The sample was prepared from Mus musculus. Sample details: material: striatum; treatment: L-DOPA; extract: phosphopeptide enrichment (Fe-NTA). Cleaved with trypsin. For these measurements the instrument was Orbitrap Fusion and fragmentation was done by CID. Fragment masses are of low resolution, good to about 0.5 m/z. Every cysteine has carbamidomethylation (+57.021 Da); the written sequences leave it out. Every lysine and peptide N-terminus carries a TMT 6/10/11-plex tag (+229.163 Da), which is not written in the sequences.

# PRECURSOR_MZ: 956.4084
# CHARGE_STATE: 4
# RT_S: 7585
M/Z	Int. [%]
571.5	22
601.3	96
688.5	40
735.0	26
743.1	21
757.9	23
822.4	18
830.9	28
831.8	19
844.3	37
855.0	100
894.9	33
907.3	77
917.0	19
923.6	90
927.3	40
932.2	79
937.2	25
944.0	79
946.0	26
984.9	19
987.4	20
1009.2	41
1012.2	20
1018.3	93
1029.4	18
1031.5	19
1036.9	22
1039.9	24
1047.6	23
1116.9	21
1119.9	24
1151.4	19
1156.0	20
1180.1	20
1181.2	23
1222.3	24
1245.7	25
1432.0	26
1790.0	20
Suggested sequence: ELVGDTGSQEGDNEQPSGS[Phospho]ET[Phospho]EEDPSASPQK
Probability: 15%
Other contenders: ELVGDTGSQEGDNEQPS[Phospho]GS[Phospho]ETEEDPSASPQK 15%; ELVGDTGSQEGDNEQPSGS[Phospho]ETEEDPS[Phospho]ASPQK 15%; ELVGDTGSQEGDNEQPS[Phospho]GSET[Phospho]EEDPSASPQK 10%; something unlisted 45%
The doubt is over which residue is modified.
Measured neutral mass: 3821.604 Da
Identified fragments under the best match: b3 (571.5), y3 (601.3), y4 (688.5), b14(2+) (830.9), b6 (844.3), b15(2+) (894.9), precursor-H3PO4(4+) (932.2), b17(2+) (987.4), y16(2+) (1018.3), b10 (1245.7)